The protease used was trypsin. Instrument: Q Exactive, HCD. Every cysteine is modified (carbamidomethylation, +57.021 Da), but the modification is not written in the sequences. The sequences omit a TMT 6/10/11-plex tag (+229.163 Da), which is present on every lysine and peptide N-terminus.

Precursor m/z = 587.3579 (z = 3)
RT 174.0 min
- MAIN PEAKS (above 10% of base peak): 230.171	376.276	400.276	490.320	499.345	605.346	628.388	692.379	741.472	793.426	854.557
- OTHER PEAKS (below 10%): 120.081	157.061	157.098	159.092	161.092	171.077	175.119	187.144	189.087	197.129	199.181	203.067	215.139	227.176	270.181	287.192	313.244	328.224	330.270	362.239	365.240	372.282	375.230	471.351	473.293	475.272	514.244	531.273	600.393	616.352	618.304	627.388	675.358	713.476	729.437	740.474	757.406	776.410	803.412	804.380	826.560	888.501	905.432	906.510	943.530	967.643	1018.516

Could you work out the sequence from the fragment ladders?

The precursor's neutral mass is 1759.052 Da, given m/z 587.3579 and charge 3+.

Starting from water plus a proton (19.018), the y series reads from the C-terminus:
y1 376.276: +357.258 = K(+229.16)
y2 490.320: +114.044 = N
y3 605.346: +115.026 = D
y4 692.379: +87.033 = S
y5 793.426: +101.047 = T
y6 906.510: +113.084 = L/I
Step from the final y ion to the whole peptide (MH+): 853.55 = unidentified residues

b-ion series, N-terminus onward, starting at 1.007 (a proton):
b1 287.192: +286.185 = G with the terminal +229.16
b2 400.276: +113.084 = L/I
b3 499.345: +99.069 = V
b4 628.388: +129.043 = E
b5 741.472: +113.084 = L/I
b6 854.557: +113.085 = L/I
b7 967.643: +113.086 = L/I

Peptide: GIVELLLTSDNK | calculated mass: 1759.050 Da. Note that the steps do not separate L from I.

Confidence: almost certain, 99%
Explained peaks:
y1 +K: 376.276
y2 +N: 490.320
y3 +D: 605.346
y4 +S: 692.379
y5 +T: 793.426
y6 +L: 906.510
b1 +G: 287.192
b2 +I: 400.276
b3 +V: 499.345
b4 +E: 628.388
b5 +L: 741.472
b6 +L: 854.557
b7 +L: 967.643
y2-17: 473.293
y4-17: 675.358
y6-18: 888.501
a2: 372.282
a3: 471.351
a4: 600.393
a5: 713.476
a6: 826.560
internal TS-28: 161.092
internal TS-18: 171.077
internal LT-28: 187.144
internal TS: 189.087
internal LT-18: 197.129
internal LL-28: 199.181
internal SD: 203.067
internal LT: 215.139
internal LL: 227.176
internal LLT: 328.224
intact tag: 230.171